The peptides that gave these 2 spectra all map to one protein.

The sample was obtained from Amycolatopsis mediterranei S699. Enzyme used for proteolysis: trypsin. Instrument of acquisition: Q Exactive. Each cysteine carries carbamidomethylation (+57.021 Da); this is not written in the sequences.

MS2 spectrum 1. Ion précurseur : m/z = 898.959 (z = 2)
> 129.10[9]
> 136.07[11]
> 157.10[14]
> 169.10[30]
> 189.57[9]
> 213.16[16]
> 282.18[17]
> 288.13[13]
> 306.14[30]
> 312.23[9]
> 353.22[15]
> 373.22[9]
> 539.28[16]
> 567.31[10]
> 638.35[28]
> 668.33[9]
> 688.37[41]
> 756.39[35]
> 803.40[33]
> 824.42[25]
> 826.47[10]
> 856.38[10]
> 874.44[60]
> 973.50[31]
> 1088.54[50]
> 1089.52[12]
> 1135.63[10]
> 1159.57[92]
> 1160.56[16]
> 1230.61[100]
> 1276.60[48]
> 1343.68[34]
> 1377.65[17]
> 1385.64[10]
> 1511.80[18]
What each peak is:
y6 688.37
y7 +D 803.40
y8 +A 874.44
y9 +V 973.50
y10 +D 1088.54
y11 +A 1159.57
y12 +A 1230.61
y13 +L 1343.68
y15 +PA 1511.80
y15(2+) 756.39
b2 +GV 157.10
b6 567.31
b7 +A 638.35
b9 +AD 824.42
a2 129.10
internal PA 169.10
internal PAL 282.18
internal PALA 353.22
internal PALAAD 539.28
Putative peptide: GVEPALAADVADSLQQGR
ID confidence: 99%

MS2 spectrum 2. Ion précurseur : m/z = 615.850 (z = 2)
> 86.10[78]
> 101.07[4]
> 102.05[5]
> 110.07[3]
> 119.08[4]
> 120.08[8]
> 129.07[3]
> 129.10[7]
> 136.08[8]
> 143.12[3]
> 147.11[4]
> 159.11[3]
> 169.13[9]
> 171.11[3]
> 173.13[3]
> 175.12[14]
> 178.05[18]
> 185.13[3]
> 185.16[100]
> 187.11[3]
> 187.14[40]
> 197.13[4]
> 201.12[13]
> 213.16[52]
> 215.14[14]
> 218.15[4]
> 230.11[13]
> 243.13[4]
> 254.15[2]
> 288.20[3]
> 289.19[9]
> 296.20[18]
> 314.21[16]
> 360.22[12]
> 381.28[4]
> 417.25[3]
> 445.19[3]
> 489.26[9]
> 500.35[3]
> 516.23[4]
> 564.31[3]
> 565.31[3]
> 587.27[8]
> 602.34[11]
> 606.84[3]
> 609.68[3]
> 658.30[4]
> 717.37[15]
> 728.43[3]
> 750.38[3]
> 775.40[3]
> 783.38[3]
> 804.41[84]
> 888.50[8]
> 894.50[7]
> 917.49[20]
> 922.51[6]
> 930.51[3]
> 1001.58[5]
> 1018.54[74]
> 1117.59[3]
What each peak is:
y1 +K 147.11
y2 +A 218.15
y3 +A 289.19
y4 +A 360.22
y5 +E 489.26
y6 +I 602.34
y7 +D 717.37
y8 +S 804.41
y9 +I 917.49
y10 +T 1018.54
y11 +V 1117.59
b2 +LV 213.16
b3 +T 314.21
y1-H2O 129.10
y2-NH3 201.12
b3-H2O 296.20
a2 185.16
precursor-H2O(2+) 606.84
internal TI-CO 187.14
internal TI-H2O 197.13
internal TI 215.14
internal IE 243.13
internal SDIE 445.19
imm(L/I) 86.10
imm(E) 102.05
Putative peptide: LVTISDIEAAAK
ID confidence: 99%

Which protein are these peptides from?
threonine ammonia-lyase (RAM_44045, A0A9R0UDT4).

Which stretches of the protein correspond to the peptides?
LVTISDIEAAAK (3-14), GVEPALAADVADSLQQGR (197-214).

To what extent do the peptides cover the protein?
Coverage 9% (30/316 residues).